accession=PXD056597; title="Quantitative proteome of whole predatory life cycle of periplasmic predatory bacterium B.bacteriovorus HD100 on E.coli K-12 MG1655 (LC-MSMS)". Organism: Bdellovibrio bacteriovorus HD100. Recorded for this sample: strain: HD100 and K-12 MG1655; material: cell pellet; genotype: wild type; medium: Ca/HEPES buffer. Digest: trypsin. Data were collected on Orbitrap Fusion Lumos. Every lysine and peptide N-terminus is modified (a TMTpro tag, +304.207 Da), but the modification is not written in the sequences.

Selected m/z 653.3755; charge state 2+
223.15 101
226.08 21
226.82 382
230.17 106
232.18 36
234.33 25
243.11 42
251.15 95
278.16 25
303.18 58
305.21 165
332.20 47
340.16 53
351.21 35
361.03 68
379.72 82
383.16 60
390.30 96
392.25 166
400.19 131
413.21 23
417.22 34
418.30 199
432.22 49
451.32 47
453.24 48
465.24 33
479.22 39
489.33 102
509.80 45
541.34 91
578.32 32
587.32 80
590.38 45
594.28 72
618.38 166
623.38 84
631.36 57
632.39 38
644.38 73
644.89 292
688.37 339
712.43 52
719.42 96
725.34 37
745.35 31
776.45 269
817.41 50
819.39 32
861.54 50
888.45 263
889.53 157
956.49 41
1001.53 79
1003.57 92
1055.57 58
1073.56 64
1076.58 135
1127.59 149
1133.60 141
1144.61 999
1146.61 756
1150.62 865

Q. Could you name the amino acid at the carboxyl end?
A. That is arginine (R).

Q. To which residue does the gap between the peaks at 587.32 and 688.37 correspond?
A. The peaks are 101.05 apart, matching threonine (T) with residue mass 101.05.

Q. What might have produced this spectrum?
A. LAETGLNQR (0.99)

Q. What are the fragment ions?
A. 303.18 y2; 417.22 y3; 587.32 y5; 688.37 y6; 817.41 y7; 888.45 y8; 418.30 b1; 489.33 b2; 618.38 b3; 719.42 b4; 776.45 b5; 889.53 b6; 1003.57 b7; 400.19 y3-17; 390.30 a1; 590.38 a3; 644.38 prec-18(2+); 413.21 GLNQ internal; 305.21 cleaved tag

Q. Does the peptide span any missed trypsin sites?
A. None were missed.

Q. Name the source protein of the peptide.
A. Putative glycosyltransferase (Bd1868, Q6MLY5), residues 29 to 37.

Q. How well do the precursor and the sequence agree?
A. m/z calculated: 653.3759. Resulting error: -0.7 ppm.

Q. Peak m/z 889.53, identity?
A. The peak at m/z 889.53 is the ion b6, which here means the first 6 residues (LAETGL), charge 1+.